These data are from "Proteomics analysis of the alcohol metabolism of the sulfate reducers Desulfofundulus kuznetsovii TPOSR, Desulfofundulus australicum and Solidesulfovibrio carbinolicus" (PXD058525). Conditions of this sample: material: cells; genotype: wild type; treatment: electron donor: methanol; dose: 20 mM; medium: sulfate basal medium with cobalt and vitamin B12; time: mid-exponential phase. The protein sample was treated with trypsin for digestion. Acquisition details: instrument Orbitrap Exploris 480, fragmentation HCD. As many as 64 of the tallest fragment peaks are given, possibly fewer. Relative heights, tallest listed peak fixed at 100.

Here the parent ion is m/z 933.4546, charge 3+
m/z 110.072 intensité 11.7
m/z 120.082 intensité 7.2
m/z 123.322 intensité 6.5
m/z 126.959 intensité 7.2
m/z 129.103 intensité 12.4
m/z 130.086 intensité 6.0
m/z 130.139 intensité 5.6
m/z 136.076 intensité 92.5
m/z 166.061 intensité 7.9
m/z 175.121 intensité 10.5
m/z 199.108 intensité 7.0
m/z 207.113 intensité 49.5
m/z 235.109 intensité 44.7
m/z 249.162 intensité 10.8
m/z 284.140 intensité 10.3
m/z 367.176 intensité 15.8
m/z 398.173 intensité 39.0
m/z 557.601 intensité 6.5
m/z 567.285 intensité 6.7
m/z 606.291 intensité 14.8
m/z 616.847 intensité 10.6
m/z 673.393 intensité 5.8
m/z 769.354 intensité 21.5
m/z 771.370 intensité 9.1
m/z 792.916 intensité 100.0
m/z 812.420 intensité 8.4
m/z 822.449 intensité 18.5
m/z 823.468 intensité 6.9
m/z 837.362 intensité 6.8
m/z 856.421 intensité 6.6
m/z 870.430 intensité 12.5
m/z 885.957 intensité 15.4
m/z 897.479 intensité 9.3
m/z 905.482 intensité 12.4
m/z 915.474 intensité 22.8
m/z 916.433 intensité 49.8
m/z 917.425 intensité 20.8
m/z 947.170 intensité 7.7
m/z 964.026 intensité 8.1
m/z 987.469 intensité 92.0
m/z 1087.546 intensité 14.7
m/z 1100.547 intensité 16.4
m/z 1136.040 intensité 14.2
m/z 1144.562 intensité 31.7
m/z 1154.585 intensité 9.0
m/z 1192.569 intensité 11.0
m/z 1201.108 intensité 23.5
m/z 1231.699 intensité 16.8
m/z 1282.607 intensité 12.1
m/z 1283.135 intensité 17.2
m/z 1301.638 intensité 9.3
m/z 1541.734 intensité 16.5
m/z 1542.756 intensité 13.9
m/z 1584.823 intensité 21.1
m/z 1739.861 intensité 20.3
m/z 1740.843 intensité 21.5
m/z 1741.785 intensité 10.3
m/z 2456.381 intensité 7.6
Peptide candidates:
- AYYLNSIPHPTPESQIAFYNWMR [confident]
Molecular formula: C131H184N32O35S
Calculated mass: 2797.3323 Da
Share of listed intensity explained: 55%
Bonds covered: 12 of 22
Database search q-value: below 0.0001
Residues whose order the peaks leave open: A1-Y2, S6-H9, P10-T11, P12-Q15, N20-M22
Annotated peaks:
175.121 → y1
606.291 → y4
769.354 → y5
916.433 → y6
987.469 → y7
1100.547 → y8
1541.734 → y12
771.370 → y12^2+
1739.861 → y14
870.430 → y14^2+
1087.546 → y18^2+
1144.562 → y19^2+
1201.108 → y20^2+
235.109 → b2
398.173 → b3
1136.040 → y19-NH3^2+
1192.569 → y20-NH3^2+
207.113 → a2
199.108 → int PT
110.072 → H immonium
120.082 → F immonium
136.076 → Y immonium